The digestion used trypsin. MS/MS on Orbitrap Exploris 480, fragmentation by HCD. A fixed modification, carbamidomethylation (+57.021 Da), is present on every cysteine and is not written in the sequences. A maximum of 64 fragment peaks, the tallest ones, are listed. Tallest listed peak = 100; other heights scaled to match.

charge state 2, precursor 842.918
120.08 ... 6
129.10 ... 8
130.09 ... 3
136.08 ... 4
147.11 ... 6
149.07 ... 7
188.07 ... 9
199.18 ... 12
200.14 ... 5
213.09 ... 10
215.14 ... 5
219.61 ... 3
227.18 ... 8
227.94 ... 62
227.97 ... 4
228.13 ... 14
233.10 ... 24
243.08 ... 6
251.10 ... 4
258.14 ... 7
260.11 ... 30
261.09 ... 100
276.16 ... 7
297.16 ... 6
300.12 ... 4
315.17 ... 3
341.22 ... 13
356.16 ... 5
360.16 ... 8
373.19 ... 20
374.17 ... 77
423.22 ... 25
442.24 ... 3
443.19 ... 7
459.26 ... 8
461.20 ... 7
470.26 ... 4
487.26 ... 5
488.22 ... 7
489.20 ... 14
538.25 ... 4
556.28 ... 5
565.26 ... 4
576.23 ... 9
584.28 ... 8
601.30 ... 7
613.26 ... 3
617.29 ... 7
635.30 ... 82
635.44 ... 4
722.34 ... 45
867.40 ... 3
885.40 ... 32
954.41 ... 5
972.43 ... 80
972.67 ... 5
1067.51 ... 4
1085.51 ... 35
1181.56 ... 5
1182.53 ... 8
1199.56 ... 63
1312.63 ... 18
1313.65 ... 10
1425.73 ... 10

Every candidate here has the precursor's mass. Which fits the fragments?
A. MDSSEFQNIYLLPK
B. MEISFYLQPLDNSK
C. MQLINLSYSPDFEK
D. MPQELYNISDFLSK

C

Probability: 0.99
Assignments:
* 147.11 = y(1)
* 276.16 = y(2)
* 423.22 = y(3)
* 538.25 = y(4)
* 635.30 = y(5)
* 722.34 = y(6)
* 885.40 = y(7)
* 972.43 = y(8)
* 1085.51 = y(9)
* 1199.56 = y(10)
* 1425.73 = y(12)
* 260.11 = b(2)
* 373.19 = b(3)
* 129.10 = y(1)-18
* 130.09 = y(1)-17
* 258.14 = y(2)-18
* 617.29 = y(5)-18
* 867.40 = y(7)-18
* 954.41 = y(8)-18
* 1067.51 = y(9)-18
* 1182.53 = y(10)-17
* 243.08 = b(2)-17
* 356.16 = b(3)-17
* 199.18 = int. LI-28
* 200.14 = int. IN-28
* 213.09 = int. PD
* 227.18 = int. LI
* 228.13 = int. IN
* 251.10 = int. SY
* 297.16 = int. NLS-18
* 300.12 = int. SPD
* 315.17 = int. NLS
* 341.22 = int. LIN
* 360.16 = int. PDF
* 489.20 = int. PDFE
* 120.08 = imm(F)
* 136.08 = imm(Y)